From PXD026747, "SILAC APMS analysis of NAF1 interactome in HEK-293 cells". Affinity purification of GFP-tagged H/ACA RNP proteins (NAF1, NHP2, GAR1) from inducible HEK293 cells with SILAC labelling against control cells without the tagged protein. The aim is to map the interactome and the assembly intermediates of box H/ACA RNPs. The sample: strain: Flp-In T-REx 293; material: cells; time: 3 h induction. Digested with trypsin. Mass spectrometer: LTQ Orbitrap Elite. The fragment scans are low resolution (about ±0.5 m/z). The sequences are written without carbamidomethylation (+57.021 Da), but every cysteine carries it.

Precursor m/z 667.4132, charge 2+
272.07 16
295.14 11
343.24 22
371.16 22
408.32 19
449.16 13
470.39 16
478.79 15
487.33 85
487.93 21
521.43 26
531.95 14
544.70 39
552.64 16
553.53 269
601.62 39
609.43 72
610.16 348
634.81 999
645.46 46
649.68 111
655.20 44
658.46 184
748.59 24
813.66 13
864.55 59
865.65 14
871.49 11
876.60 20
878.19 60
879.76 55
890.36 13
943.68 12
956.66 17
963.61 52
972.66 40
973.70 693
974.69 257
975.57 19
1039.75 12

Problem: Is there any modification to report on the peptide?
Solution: Yes, this peptide carries a SILAC label on K3 and a heavy SILAC label on R11.

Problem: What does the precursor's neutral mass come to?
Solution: 1332.812 Da, from (m/z − 1.00728) × 2.

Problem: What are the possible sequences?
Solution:
* DLK(+4)PQNLLINR(+6) (firm, 99%)

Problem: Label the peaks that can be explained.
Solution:
| m/z | ion |
|---|---|
| 408.32 | y3 +INR(+6) |
| 521.43 | y4 +L |
| 748.59 | y6 +NL |
| 876.60 | y7 +Q |
| 973.70 | y8 +P |
| 487.33 | y8++ |
| 553.53 | y9++ +K(+4) |
| 610.16 | y10++ +L |
| 1039.75 | b9 |
| 343.24 | b3-H2O |
| 658.46 | prec-H2O++ |
| 974.69 | y8 isotope |

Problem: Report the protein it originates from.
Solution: Cyclin-dependent kinase 5 (CDK5, Q00535), residues 126 to 136.

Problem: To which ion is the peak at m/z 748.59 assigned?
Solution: The peak at m/z 748.59 is the ion y6, which here means the last 6 residues (NLLINR), charge 1+.

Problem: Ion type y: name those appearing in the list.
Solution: y3, y4, y6, y7, y8, y9 and y10.